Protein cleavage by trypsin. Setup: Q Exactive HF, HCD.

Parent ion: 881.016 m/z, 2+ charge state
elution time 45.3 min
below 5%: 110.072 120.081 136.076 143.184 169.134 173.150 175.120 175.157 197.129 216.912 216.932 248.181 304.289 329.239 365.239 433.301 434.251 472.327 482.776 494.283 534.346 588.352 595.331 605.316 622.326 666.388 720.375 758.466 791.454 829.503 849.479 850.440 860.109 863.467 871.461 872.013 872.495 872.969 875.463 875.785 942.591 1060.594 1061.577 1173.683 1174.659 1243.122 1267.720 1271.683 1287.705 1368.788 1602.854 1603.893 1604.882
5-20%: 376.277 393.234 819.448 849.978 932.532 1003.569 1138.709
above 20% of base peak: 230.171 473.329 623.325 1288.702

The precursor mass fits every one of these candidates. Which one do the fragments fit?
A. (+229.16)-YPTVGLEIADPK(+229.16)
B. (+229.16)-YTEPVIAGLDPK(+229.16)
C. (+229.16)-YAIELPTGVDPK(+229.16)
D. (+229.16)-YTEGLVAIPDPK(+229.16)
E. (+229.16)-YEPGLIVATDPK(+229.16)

It is B, (+229.16)-YTEPVIAGLDPK(+229.16). Matches (b and y ions) = 7 for A, 18 for B, 7 for C, 10 for D and 7 for E.

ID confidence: secure, 99%
Marked peaks:
- 136.08: imm(Y)
- 169.13: int(PV-28)
- 197.13: int(PV)
- 230.17: intact tag
- 365.24: a1
- 376.28: y1
- 393.23: b1
- 473.33: y2
- 494.28: b2
- 588.35: y3
- 595.33: a3
- 605.32: b3-18
- 623.33: b3
- 720.38: b4
- 758.47: y5
- 791.45: a5
- 819.45: b5
- 829.50: y6
- 872.01: precursor-18(2+)
- 872.50: precursor-17(2+)
- 932.53: b6
- 942.59: y7
- 1003.57: b7
- 1060.59: b8
- 1138.71: y9
- 1173.68: b9
- 1288.70: b10
- 1368.79: y11